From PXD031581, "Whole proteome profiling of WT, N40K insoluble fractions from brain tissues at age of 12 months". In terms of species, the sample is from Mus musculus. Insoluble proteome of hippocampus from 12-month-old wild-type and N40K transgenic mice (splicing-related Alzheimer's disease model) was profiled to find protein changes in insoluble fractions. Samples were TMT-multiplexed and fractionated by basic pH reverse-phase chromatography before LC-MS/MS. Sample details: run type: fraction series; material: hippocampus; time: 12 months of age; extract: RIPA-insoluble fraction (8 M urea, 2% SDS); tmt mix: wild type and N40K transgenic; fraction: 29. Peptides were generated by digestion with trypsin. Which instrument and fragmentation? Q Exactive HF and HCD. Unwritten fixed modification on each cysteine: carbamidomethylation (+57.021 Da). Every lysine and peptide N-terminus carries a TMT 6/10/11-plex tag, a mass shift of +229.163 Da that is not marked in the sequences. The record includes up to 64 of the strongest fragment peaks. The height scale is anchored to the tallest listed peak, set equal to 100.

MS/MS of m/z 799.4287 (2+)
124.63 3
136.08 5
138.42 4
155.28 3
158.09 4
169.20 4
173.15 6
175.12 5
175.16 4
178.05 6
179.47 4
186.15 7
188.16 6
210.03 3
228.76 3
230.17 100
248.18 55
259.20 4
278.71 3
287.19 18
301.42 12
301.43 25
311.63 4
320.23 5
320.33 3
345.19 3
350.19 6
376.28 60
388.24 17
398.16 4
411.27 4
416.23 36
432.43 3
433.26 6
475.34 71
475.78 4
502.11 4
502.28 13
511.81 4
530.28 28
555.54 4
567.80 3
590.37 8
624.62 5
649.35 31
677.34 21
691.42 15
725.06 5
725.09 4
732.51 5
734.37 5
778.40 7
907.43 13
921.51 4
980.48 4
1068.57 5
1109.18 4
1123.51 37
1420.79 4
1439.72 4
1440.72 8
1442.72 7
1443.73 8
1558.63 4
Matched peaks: 230.17 -> whole tag, 259.20 -> a1, 287.19 -> b1, 376.28 -> y1, 388.24 -> a2, 416.23 -> b2, 475.34 -> y2, 502.28 -> a3, 530.28 -> b3, 590.37 -> y3, 649.35 -> a4, 677.34 -> b4, 691.42 -> y4, 778.40 -> b5, 907.43 -> b6, 921.51 -> y6, 1068.57 -> y7, 1123.51 -> b8
Call: GENFTETDVK
Estimated probability: 0.99
Mods: only the fixed ones | Elemental formula: C64[13C]8H114N14[15N]2O24 | Monoisotopic mass: 1596.8401 Da | Error: +1.7 ppm | Bonds covered: 9 of 9 | Neutral mass: 1596.843 Da